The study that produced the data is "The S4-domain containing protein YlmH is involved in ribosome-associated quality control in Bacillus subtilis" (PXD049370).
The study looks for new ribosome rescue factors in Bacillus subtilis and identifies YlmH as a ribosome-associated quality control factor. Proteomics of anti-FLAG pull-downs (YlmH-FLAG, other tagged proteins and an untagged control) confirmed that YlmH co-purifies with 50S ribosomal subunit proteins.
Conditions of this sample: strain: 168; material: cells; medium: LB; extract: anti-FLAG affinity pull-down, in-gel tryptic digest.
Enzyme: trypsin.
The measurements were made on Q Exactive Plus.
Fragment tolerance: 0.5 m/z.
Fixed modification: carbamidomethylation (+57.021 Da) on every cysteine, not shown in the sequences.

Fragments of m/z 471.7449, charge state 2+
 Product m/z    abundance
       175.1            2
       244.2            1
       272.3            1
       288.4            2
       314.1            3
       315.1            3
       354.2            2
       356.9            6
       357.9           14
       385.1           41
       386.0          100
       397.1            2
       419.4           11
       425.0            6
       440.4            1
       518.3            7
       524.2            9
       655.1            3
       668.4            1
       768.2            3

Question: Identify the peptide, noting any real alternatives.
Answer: (-17.03)-QANGAVMIR, 99%

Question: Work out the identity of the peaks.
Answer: y1+ = 175.1, y3+ = 419.4, y4+ = 518.3, b4+ = 354.2, b5+ = 425.0, b6+ = 524.2, b7+ = 655.1, b8+ = 768.2

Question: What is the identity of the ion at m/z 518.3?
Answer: m/z 518.3 represents y4+, namely the last 4 residues (VMIR), charge 1+.